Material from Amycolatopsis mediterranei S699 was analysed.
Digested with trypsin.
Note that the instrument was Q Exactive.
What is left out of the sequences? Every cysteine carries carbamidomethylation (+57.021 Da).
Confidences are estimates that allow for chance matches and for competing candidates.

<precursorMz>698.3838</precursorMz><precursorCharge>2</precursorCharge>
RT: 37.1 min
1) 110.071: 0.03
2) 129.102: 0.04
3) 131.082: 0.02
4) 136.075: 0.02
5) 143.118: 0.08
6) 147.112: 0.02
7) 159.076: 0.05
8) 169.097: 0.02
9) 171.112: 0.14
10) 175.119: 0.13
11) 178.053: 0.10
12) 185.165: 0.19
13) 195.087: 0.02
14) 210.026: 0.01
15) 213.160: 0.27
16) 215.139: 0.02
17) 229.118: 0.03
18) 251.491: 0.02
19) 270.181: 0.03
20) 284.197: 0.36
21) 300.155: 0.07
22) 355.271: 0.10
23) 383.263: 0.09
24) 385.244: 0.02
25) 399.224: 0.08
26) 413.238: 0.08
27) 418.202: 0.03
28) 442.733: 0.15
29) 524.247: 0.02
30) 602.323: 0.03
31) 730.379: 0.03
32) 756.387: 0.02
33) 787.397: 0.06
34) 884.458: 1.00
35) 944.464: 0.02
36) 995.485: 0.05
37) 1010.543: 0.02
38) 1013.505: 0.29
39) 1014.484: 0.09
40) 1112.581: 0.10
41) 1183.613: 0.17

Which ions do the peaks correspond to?
y1 +R 175.119, y4 +AGD 418.202, y6 +AL 602.323, y8 +GA 730.379, y9 +G 787.397, y10 +P 884.458, y10^2 442.733, y11 +E 1013.505, y12 +V 1112.581, y13 +A 1183.613, b2 +IV 213.160, b3 +A 284.197, b4 +V 383.263, y11-H2O 995.485, a2 185.165, a4 355.271, VA-CO internal 143.118, VA internal 171.112, VE internal 229.118, VAV internal 270.181, AVE internal 300.155, VAVE internal 399.224

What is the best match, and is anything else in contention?
IVAVEPGGAALAGDR, 99%

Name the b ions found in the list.
b2, b3 and b4.

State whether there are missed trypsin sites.
No missed sites.

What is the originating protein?
allantoinase (RAM_09790, A0A9R0NTR1), residues 25 to 39.